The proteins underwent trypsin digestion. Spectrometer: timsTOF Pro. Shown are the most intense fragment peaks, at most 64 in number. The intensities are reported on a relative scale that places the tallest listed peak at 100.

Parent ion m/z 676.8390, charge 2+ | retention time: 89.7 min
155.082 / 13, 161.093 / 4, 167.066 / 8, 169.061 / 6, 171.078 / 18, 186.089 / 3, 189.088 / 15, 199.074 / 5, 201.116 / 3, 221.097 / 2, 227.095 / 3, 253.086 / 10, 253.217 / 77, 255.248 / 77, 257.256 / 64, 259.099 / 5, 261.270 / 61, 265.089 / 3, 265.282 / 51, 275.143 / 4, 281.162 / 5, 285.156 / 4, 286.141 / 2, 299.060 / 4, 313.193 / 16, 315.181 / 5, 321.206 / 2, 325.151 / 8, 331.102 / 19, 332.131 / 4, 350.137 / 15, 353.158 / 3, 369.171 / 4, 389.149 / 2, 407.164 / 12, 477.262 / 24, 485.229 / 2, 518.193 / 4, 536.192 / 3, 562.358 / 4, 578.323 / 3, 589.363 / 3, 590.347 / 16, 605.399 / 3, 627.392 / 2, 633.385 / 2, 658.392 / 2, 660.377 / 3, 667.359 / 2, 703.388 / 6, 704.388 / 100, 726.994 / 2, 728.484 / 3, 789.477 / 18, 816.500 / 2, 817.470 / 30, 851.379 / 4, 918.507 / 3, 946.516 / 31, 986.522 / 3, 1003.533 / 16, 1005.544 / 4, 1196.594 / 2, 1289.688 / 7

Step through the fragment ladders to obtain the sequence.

The 2+ precursor ion, m/z 676.8390, has neutral mass 1351.663 Da.

Series: y; read from: C-terminus; start: water plus a proton (19.018):
y2 253.086: +234.068 = a gap consistent with M(+15.99) + S
y3 350.137: +97.051 = P
y4 407.164: +57.027 = G
y5 536.192: +129.028 = E
The last y ion falls 816.48 short of MH+, which corresponds to an open gap

Take a proton (1.007) as the start and read the b series from the N-terminus:
b2 477.262: +476.255 = a gap consistent with D + G, after taking off the terminal +304.21
b3 590.347: +113.085 = L/I
b4 704.388: +114.041 = N
b5 817.470: +113.082 = L/I
b6 946.516: +129.046 = E
b7 1003.533: +57.017 = G
Subtracting water and the last b ion from MH+: 331.13 = an open gap

Together the steps give <476.255>LNLEGP<234.068>, with each open stretch written as its mass. I and L are not distinguished.

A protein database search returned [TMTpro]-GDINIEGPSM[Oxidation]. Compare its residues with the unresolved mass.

- [TMTpro]-GD: calculated 476.256, observed 476.255
- SM[Oxidation]: calculated 234.067, observed 234.068
The whole peptide comes to 1351.661 Da, against 1351.663 measured.

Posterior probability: 0.98
Assigned peaks: y2-CH4SO at 189.088, y2 at 253.086, y3-CH4SO at 286.141, y3-H2O at 332.131, y3 at 350.137, y4-H2O at 389.149, y4 at 407.164, b2 at 477.262, y5-H2O at 518.193, y5 at 536.192, a3 at 562.358, b3 at 590.347, b4 at 704.388, a5 at 789.477, b5 at 817.470, b6 at 946.516, b7-NH3 at 986.522, b7 at 1003.533